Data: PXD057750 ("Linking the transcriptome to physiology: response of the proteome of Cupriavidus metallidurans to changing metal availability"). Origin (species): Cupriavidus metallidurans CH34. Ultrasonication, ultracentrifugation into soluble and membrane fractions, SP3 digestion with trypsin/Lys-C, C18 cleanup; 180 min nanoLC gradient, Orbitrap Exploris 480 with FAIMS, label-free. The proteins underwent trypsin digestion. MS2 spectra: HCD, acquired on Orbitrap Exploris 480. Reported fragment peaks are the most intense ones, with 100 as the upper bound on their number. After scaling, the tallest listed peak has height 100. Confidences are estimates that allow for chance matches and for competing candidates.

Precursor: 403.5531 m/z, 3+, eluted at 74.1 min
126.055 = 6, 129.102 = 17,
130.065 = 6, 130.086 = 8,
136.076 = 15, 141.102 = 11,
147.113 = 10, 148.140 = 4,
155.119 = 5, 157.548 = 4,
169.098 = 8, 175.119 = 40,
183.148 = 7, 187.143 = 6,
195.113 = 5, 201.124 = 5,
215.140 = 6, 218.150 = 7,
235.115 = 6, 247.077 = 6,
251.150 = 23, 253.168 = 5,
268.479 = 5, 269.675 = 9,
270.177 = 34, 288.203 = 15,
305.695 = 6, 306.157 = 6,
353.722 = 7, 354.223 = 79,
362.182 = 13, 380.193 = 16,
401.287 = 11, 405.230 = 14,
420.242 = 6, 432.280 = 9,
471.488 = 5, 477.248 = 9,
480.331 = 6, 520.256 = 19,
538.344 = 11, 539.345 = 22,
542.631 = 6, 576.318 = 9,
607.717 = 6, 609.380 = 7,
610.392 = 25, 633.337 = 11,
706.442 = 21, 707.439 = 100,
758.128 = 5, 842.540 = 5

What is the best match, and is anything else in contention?
HLEPVIDMVR
Confidence: 0.99

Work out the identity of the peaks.
175.119 → y1+
251.150 → b2+
362.182 → b3-H2O+
380.193 → b3+
405.230 → y3+
477.248 → b4+
520.256 → y4+
576.318 → b5+
633.337 → y5+